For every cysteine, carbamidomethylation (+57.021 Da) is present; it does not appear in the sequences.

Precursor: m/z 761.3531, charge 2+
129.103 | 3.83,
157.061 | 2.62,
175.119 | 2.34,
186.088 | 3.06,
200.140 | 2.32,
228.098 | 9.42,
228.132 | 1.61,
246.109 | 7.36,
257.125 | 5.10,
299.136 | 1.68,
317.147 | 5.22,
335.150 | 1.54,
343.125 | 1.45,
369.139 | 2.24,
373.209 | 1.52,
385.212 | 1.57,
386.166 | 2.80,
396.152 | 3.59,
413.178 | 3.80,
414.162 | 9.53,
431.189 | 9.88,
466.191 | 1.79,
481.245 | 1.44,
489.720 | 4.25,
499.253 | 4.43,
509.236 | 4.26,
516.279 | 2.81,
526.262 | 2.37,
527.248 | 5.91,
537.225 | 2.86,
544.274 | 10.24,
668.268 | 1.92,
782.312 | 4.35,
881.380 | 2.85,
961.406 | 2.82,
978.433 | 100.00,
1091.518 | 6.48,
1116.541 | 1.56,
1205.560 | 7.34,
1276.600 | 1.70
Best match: SSAANIPVNMAMCR
Reliability: very strong, 99%
Mods: only the fixed ones; Molecular formula: C60H104N20O20S3; Explained intensity: 89%; Bond coverage: 11 of 13; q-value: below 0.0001; Protein: Serine/threonine transporter SstT (sstT, Q7N0A2); Protein's organism: Photorhabdus laumondii; Neutral mass: 1520.692 Da
Annotated peaks: [(175.119, "y1"), (335.150, "y2"), (466.191, "y3"), (537.225, "y4"), (668.268, "y5"), (782.312, "y6"), (881.380, "y7"), (978.433, "y8"), (489.720, "y8 2+"), (1091.518, "y9"), (1205.560, "y10"), (1276.600, "y11"), (246.109, "b3"), (317.147, "b4"), (431.189, "b5"), (544.274, "b6"), (961.406, "y8-NH3"), (157.061, "b2-H2O"), (228.098, "b3-H2O"), (299.136, "b4-H2O"), (413.178, "b5-H2O"), (414.162, "b5-NH3"), (526.262, "b6-H2O"), (527.248, "b6-NH3"), (516.279, "a6"), (186.088, "int. AN"), (200.140, "int. NI-CO"), (228.132, "int. NI"), (257.125, "int. AAN")]

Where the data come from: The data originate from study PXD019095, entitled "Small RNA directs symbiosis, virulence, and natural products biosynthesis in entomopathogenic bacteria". The material is from Photorhabdus laumondii. The protease used was trypsin. MS used: Q Exactive.